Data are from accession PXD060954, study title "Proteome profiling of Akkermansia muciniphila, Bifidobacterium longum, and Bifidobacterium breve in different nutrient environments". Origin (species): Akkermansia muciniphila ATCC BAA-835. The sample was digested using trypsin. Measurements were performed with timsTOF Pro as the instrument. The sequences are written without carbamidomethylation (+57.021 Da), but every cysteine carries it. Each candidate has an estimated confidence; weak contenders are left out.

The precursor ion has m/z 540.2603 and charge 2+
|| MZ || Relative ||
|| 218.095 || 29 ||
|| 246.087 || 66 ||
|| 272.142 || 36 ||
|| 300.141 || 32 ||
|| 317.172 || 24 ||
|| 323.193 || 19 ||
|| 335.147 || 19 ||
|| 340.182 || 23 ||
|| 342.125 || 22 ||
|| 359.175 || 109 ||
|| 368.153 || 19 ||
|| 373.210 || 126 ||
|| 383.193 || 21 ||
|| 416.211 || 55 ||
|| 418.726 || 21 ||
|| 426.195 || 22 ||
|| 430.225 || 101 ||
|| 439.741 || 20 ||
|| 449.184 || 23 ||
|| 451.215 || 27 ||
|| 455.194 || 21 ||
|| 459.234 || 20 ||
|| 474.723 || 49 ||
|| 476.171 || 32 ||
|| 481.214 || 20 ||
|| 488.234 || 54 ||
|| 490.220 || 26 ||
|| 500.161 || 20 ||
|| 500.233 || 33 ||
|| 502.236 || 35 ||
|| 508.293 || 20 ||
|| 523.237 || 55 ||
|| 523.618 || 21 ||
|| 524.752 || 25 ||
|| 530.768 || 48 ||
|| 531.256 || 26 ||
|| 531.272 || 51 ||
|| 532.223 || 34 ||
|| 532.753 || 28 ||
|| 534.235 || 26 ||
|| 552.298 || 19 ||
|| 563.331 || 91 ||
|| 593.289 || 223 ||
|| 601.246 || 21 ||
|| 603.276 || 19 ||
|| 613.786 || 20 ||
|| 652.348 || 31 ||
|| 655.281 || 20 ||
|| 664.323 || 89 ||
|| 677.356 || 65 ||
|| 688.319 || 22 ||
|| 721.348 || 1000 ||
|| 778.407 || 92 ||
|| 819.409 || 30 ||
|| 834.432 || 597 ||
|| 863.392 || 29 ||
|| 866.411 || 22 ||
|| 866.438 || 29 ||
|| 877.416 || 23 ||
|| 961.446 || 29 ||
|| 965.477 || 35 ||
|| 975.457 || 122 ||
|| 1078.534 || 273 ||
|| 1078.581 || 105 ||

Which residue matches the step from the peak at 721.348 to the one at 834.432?
The gap comes to 113.084. The residue that fits is leucine or isoleucine (L/I), residue mass 113.084.

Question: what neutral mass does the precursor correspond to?
1078.506 Da, the result of (m/z minus 1.00728) times 2.

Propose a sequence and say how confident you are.
NMLGAYGPEK
Est. probability: 0.99

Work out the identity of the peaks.
y3+ = 373.210 | y4+ = 430.225 | y5+ = 593.289 | y6+ = 664.323 | y7+ = 721.348 | y8+ = 834.432 | y9+ = 965.477 | b2+ = 246.087 | b3+ = 359.175 | y9-NH3++ = 474.723 | a2+ = 218.095 | precursor-H2O++ = 531.256

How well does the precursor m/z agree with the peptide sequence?
The theoretical m/z is 540.2631, which gives an error of -5.3 ppm.

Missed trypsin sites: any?
Zero.

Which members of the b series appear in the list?
b2 and b3.